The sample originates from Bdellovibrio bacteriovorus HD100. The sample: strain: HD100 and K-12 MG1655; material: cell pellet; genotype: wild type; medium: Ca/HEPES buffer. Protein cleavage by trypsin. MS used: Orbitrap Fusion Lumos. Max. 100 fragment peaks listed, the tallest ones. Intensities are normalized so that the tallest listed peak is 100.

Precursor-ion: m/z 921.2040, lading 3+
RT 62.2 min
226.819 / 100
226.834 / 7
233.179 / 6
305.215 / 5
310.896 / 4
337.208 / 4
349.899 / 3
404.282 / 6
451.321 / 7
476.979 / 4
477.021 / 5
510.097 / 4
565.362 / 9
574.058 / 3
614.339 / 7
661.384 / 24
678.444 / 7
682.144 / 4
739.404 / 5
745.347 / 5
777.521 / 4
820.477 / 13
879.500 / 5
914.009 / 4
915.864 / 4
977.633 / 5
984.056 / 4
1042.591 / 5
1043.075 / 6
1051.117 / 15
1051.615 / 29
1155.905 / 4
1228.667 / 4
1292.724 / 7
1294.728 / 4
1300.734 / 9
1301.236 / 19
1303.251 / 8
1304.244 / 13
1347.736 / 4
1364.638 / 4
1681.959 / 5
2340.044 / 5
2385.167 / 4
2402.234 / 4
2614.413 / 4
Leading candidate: (tmtpro)-LGADPTRPDIHLGHTVVINK(tmtpro) 70%; (tmtpro)-LGADPTRPDIHIGHTVVLNK(tmtpro) 20%
Measured neutral mass: 2760.590 Da
Ion assignments under the best match:
m/z 451.321: y(1)
m/z 565.362: y(2)
m/z 678.444: y(3)
m/z 777.521: y(4)
m/z 977.633: y(6)
m/z 1051.117: y(16)++
m/z 661.384: b(4)
m/z 614.339: b(9)++
m/z 739.404: b(11)++
m/z 1042.591: b(17)++
m/z 984.056: b(16)-H2O++
m/z 305.215: whole tag
m/z 1051.615: y(16)++ M+1